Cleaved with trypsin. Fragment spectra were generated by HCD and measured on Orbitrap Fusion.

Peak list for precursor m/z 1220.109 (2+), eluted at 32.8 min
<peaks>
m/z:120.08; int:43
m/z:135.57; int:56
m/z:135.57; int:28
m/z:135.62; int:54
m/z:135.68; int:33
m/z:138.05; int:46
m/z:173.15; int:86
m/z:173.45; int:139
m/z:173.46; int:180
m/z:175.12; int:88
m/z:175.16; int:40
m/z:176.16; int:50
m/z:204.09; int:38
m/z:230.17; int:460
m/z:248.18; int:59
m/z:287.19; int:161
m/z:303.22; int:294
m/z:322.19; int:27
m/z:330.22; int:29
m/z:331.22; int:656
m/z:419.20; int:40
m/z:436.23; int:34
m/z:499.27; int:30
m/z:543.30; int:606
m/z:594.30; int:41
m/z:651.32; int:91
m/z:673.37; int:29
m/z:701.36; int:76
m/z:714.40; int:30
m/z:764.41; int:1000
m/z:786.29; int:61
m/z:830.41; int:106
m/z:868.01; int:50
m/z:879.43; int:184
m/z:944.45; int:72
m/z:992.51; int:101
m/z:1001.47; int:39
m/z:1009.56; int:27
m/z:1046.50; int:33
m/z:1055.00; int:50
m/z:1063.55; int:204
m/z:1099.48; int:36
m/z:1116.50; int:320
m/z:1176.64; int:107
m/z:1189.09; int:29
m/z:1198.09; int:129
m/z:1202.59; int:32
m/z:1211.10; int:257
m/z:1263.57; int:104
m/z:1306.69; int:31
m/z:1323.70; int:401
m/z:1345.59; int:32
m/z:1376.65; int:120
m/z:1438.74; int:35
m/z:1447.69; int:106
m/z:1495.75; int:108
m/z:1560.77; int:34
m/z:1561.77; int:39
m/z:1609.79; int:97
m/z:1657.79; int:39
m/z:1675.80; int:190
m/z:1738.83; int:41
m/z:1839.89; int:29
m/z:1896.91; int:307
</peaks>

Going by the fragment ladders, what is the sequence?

Taking the precursor at m/z 1220.109 with its charge of 2+, we get a neutral mass of 2438.203 Da.

The y-ion series, read from the C-terminus, with a start of 19.018 (water plus a proton):
y1 175.12: +156.10 = R
y2 322.19: +147.07 = F
y3 436.23: +114.04 = N
y5 594.30: +158.07 = a mass that would fit A + S, or G + T
y6 651.32: +57.02 = G
y7 764.41: +113.09 = L/I
y8 879.43: +115.02 = D
y9 992.51: +113.08 = L/I
y10 1063.55: +71.04 = A
y11 1176.64: +113.09 = L/I
y12 1323.70: +147.06 = F
y13 1438.74: +115.04 = D
y14 1495.75: +57.01 = G
y15 1609.79: +114.04 = N
y16 1738.83: +129.04 = E
y17 1839.89: +101.06 = T
y18 1896.91: +57.02 = G
Beyond the last y ion, up to the whole peptide (MH+): 542.30 = unidentified residues

Take a proton (1.007) as the start and read the b series from the N-terminus:
b1 331.22: +330.21 = T with the terminal +229.16
b3 543.30: +212.08 = a mass that would fit D + P
b5 701.36: +158.06 = a mass that would fit A + S, or G + T
b6 830.41: +129.05 = E
b7 944.45: +114.04 = N
b8 1001.47: +57.02 = G
b9 1116.50: +115.03 = D
b10 1263.57: +147.07 = F
b11 1376.65: +113.08 = L/I
b12 1447.69: +71.04 = A
b13 1560.77: +113.08 = L/I
b14 1675.80: +115.03 = D

Reading, N- to C-terminus: (tmt)-T<gap 212.08>GTENGDFLALDLG<gap 158.07>NFR (unresolved stretches are given as masses). Any L could be I.

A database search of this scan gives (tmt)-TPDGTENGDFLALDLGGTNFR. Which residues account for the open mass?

PD accounts for the 212.08 gap (calc. 212.080).
GT accounts for the 158.07 gap (calc. 158.069).
The peptide's calculated mass is 2438.192 Da.

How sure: near certain
Matched peaks:
- 120.08: imm. F
- 175.12: y1
- 230.17: cleaved tag
- 303.22: a1
- 322.19: y2
- 331.22: b1
- 419.20: y3-NH3
- 436.23: y3
- 543.30: b3
- 594.30: y5
- 651.32: y6
- 673.37: a5
- 701.36: b5
- 764.41: y7
- 830.41: b6
- 879.43: y8
- 944.45: b7
- 992.51: y9
- 1001.47: b8
- 1055.00: y20^2
- 1063.55: y10
- 1099.48: b9-NH3
- 1116.50: b9
- 1176.64: y11
- 1211.10: p-H2O^2
- 1263.57: b10
- 1306.69: y12-NH3
- 1323.70: y12
- 1376.65: b11
- 1438.74: y13
- 1447.69: b12
- 1495.75: y14
- 1560.77: b13
- 1561.77: b13+i
- 1609.79: y15
- 1657.79: b14-H2O
- 1675.80: b14
- 1738.83: y16
- 1839.89: y17
- 1896.91: y18